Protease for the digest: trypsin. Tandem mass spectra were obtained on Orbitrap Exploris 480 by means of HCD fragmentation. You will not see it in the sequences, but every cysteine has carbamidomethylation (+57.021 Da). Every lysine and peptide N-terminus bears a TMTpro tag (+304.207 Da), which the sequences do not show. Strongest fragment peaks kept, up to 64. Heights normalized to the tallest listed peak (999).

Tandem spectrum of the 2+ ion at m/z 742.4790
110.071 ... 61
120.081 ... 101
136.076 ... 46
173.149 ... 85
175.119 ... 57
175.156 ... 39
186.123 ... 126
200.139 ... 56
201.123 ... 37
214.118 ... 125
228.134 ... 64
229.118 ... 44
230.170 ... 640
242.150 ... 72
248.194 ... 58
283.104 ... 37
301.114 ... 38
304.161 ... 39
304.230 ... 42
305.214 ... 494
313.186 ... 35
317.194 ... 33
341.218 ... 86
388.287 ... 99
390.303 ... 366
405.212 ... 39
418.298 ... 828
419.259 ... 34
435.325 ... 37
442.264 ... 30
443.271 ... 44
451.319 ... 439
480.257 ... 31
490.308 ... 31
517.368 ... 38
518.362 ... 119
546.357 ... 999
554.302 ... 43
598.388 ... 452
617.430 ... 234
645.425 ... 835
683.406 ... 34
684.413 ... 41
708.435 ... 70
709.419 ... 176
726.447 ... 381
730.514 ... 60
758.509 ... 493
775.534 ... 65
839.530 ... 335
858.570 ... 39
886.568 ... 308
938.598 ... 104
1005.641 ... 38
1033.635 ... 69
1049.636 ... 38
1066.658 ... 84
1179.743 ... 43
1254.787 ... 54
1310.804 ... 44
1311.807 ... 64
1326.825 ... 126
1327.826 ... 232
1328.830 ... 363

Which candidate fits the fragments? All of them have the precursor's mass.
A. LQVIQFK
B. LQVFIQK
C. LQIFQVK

A. Ion matches (b and y): 12 for A, 8 for B and 6 for C.

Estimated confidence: 98%
Labelled peaks: 451.319 is y1+, 598.388 is y2+, 726.447 is y3+, 839.530 is y4+, 938.598 is y5+, 1066.658 is y6+, 418.298 is b1+, 546.357 is b2+, 645.425 is b3+, 758.509 is b4+, 886.568 is b5+, 1033.635 is b6+, 708.435 is y3-H2O+, 709.419 is y3-NH3+, 1049.636 is y6-NH3+, 390.303 is a1+, 518.362 is a2+, 617.430 is a3+, 730.514 is a4+, 858.570 is a5+, 1005.641 is a6+, 200.139 is internal-QV-CO, 228.134 is internal-QV, 242.150 is internal-IQ, 341.218 is internal-QVI, 120.081 is imm. F, 305.214 is whole tag